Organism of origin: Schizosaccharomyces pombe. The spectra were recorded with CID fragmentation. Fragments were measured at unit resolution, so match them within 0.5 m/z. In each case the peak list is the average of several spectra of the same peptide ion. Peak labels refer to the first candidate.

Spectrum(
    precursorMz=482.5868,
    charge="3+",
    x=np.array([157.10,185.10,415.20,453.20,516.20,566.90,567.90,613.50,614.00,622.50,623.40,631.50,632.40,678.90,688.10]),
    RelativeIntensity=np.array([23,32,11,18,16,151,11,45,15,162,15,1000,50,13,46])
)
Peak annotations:
566.90 y9(2+)
631.50 y10(2+)
688.10 y11(2+)
185.10 b2
622.50 y10-H2O(2+)
157.10 a2
Putative peptide: ALETLFNELMHK (prob. 90%)
Cleavages seen: 3 of 11 | Protein: Mannose-6-phosphate isomerase (pmi40, O43014) | Taxon: Schizosaccharomyces pombe | Residues the ladder does not order: T4-K12